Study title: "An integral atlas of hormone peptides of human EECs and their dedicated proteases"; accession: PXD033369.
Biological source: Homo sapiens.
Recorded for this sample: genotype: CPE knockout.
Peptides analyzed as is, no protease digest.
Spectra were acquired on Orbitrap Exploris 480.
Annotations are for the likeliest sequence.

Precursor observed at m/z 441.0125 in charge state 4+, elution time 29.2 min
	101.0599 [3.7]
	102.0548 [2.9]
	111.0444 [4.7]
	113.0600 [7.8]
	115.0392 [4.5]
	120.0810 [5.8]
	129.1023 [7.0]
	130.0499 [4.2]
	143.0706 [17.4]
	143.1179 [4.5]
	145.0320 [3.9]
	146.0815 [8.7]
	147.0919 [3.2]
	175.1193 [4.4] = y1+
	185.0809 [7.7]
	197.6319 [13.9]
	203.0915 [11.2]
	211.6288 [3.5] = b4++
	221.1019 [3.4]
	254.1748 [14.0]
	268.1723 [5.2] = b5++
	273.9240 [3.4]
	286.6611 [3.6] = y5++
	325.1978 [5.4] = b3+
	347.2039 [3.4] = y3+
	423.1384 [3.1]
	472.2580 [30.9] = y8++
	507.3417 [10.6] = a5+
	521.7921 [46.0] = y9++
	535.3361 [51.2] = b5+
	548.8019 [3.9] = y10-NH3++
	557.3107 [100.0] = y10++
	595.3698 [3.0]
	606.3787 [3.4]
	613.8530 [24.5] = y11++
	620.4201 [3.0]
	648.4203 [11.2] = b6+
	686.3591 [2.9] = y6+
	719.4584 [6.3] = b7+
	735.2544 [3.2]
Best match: PRAPIIAVTRNPQTAR (99%)
Formula: C76H133N27O21; Precursor error: +2.2 ppm; Matched intensity: 68%; Bonds covered: 10 of 15; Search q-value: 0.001; Taxon: Homo sapiens; Neutral mass: 1760.021 Da; Order not shown by the fragments: P1-A3, T9-R10, P12-Q13, T14-A15